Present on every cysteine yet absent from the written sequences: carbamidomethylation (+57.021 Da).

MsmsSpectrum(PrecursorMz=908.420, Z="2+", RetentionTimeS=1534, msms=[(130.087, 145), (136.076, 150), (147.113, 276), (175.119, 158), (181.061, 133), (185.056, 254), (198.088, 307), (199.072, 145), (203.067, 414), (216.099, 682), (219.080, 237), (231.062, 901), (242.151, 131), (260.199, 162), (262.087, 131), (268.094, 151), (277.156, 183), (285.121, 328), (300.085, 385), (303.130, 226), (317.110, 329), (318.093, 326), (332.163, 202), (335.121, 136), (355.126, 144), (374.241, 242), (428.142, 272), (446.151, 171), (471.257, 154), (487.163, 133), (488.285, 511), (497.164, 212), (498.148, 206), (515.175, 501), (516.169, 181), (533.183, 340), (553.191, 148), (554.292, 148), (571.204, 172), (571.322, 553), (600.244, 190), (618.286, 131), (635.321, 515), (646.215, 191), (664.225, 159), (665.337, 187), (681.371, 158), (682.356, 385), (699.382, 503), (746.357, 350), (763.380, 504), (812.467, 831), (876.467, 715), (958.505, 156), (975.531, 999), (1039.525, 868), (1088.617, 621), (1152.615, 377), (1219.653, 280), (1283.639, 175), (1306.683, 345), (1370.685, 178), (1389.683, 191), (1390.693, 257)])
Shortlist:
#1 DDSQSMLYLQM(ox)NNLK (99%)
Modified residues: oxidation on M11; Molecular formula: C75H122N20O28S2; Theoretical neutral mass: 1814.8179 Da; Explained intensity: 79%; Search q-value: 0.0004; Precursor neutral mass: 1814.825 Da; Order taken from the database: none
Peak assignments: y1 147.113 | y2 260.199 | y3 374.241 | y4 488.285 | y5 635.321 | y6 763.380 | y7 876.467 | y8 1039.525 | y9 1152.615 | y10 1283.639 | y11 1370.685 | b2 231.062 | b3 318.093 | b4 446.151 | b5 533.183 | b6 664.225 | y1-NH3 130.087 | y4-NH3 471.257 | y5-CH4SO 571.322 | y5-NH3 618.286 | y6-CH4SO 699.382 | y6-NH3 746.357 | y7-CH4SO 812.467 | y8-CH4SO 975.531 | y9-CH4SO 1088.617 | y10-CH4SO 1219.653 | y11-CH4SO 1306.683 | b3-H2O 300.085 | b4-H2O 428.142 | b5-H2O 515.175 | b6-H2O 646.215 | a2 203.067 | internal-SQ-H2O 198.088 | internal-SQ 216.099 | internal-SM 219.080 | internal-LQ 242.151 | internal-M(ox)N 262.087 | internal-LY 277.156 | internal-SQS-H2O 285.121 | internal-SQS 303.130 | internal-SML 332.163 | imm. Y 136.076

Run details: Enzymatic digestion was performed using trypsin. Data were collected with HCD fragmentation on Orbitrap Fusion Lumos.